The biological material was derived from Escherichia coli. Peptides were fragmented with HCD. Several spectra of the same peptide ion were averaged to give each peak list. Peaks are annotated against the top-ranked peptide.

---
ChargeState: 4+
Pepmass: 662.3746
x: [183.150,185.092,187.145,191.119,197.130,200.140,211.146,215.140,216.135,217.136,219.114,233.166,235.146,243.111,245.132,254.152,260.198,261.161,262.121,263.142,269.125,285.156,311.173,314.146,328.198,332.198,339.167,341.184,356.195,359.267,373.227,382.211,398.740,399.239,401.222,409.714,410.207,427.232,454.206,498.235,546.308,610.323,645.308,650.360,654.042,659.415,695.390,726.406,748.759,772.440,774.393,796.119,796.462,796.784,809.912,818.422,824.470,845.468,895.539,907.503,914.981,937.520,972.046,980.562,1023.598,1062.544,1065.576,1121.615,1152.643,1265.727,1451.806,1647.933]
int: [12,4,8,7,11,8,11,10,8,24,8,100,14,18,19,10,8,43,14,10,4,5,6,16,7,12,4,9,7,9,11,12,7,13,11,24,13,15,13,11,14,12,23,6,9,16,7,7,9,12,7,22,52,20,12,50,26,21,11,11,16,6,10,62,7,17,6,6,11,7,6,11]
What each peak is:
y2 260.198
y3 359.267
y6 659.415
y7^2+ 398.740
y8 895.539
y9 1023.598
y10 1152.643
y11 1265.727
y12 1451.806
y12^2+ 726.406
y14 1647.933
y14^2+ 824.470
y17^2+ 980.562
y17^3+ 654.042
y20^3+ 748.759
y21^3+ 772.440
y22^3+ 796.119
b2 261.161
b3 332.198
y17-NH3^2+ 972.046
a2 233.166
int. LP-CO 183.150
int. PS 185.092
int. FA-CO 191.119
int. PV 197.130
int. LP 211.146
int. SK 216.135
int. FA 219.114
int. AGN 243.111
int. GNL 285.156
int. AAGN 314.146
int. AGNL 356.195
int. GNLP 382.211
int. VWL 399.239
int. PSKPVW 695.390
y22^3+ isotope 796.462
y22^3+ 2nd isotope 796.784
Candidate sequences:
1. LFAAGNLPSKPVWLEQVHGKDVLK: confident
Calculated mass: 2645.4693 Da
Explained intensity: 58%
Bonds covered: 14 of 23
Species: Escherichia coli
Residues the ladder does not order: L1-F2, G5-L7, P8-K10, P11-V12, G19-D21, L23-K24